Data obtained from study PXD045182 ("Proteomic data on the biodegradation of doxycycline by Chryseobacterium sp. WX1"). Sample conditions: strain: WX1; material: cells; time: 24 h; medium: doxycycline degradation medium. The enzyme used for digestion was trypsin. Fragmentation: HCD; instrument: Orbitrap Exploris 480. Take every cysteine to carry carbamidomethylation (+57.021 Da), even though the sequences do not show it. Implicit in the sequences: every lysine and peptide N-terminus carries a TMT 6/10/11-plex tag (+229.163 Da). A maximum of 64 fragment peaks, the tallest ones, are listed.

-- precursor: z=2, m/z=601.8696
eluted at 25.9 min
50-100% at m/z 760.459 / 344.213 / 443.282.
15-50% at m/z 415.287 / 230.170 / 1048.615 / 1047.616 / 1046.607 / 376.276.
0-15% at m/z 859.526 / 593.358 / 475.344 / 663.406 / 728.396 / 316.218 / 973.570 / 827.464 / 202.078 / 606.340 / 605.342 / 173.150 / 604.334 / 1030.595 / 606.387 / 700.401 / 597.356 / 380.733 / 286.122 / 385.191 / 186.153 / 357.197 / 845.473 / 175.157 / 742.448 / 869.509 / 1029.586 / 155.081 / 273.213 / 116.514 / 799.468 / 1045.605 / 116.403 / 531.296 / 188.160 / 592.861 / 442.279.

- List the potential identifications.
  1. NVPGMVK (confident)

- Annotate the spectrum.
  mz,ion
376.276,y1+
475.344,y2+
606.387,y3+
663.406,y4+
760.459,y5+
380.733,y5++
859.526,y6+
344.213,b1+
443.282,b2+
597.356,b4+
728.396,b5+
827.464,b6+
316.218,a1+
415.287,a2+
700.401,a5+
799.468,a6+
592.861,precursor-H2O++
593.358,precursor-NH3++
155.081,int(PG)
286.122,int(PGM)
385.191,int(VPGM)
230.170,intact tag

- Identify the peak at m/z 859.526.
  The ion y6+ gives the peak at m/z 859.526; it corresponds to the last 6 residues (VPGMVK), charge 1+.

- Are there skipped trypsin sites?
  None were missed.

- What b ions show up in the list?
  b1, b2, b4, b5 and b6.